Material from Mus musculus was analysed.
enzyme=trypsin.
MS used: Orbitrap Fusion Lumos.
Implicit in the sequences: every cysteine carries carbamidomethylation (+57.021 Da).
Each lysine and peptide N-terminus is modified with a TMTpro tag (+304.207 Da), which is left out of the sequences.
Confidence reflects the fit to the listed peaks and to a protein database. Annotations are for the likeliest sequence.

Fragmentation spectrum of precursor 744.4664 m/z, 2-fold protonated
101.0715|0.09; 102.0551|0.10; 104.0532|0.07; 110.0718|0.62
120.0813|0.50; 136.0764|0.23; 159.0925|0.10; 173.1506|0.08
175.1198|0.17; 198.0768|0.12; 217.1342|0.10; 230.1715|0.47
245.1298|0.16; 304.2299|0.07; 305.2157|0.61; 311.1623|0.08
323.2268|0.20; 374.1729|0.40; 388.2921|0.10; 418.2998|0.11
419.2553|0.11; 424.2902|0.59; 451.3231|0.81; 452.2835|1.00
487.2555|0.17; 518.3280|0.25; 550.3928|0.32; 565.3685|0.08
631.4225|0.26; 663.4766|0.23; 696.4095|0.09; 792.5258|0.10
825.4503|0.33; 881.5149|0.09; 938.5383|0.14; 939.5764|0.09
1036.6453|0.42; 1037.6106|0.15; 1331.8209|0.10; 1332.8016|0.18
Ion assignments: y(1) +K (451.3231), y(2) +V (550.3928), y(3) +L (663.4766), y(4) +E (792.5258), y(6) +PF (1036.6453), b(1) +F (452.2835), b(3) +PF (696.4095), b(4) +E (825.4503), b(5) +L (938.5383), b(6) +V (1037.6106), a(1) (424.2902), internal-PF-CO (217.1342), internal-PF (245.1298), internal-PFE (374.1729), internal-PFEL (487.2555), Imm-E (102.0551), Imm-F (120.0813), whole tag (305.2157)
Candidates:
  FPFELVK 50%
  FPFEIVK 50%
Neutral mass: 1486.918 Da